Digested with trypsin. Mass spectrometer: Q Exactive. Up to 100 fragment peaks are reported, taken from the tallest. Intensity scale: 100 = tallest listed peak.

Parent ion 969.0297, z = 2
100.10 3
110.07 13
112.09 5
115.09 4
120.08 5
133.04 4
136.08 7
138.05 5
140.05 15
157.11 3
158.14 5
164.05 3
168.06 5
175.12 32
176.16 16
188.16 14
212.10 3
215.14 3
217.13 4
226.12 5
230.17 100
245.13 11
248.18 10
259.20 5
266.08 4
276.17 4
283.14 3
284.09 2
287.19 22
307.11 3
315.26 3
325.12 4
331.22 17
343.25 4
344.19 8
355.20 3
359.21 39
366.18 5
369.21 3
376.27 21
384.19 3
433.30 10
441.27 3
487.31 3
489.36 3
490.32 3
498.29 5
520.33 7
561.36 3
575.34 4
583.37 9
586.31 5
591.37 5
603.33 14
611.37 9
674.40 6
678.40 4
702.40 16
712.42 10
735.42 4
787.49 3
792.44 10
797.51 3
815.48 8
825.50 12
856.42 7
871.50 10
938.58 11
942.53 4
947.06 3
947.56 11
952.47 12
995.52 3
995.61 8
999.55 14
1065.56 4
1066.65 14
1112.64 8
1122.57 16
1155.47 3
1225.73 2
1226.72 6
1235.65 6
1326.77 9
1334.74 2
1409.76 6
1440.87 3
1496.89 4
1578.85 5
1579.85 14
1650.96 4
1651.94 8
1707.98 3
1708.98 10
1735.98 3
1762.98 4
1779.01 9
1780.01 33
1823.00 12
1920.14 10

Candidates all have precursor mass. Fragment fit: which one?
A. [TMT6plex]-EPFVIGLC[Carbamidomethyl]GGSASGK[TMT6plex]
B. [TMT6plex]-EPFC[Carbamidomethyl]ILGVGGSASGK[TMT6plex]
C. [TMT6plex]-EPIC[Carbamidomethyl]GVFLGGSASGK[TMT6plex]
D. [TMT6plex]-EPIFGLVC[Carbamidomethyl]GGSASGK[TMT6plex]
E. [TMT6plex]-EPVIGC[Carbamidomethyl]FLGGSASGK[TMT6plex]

Final answer: A, [TMT6plex]-EPFVIGLC[Carbamidomethyl]GGSASGK[TMT6plex]. Counting the matched b and y ions gives 16 for A, 11 for B, 9 for C, 10 for D and 9 for E.

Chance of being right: 99%
Fragment ions: 376.27 (y1+), 433.30 (y2+), 520.33 (y3+), 591.37 (y4+), 678.40 (y5+), 735.42 (y6+), 792.44 (y7+), 952.47 (y8+), 1065.56 (y9+), 1122.57 (y10+), 1235.65 (y11+), 1578.85 (y14+), 359.21 (b1+), 603.33 (b3+), 702.40 (b4+), 815.48 (b5+), 331.22 (a1+), 575.34 (a3+), 674.40 (a4+), 787.49 (a5+), 344.19 (internal PFV), 120.08 (imm F), 133.04 (imm C(cam)), 230.17 (intact tag)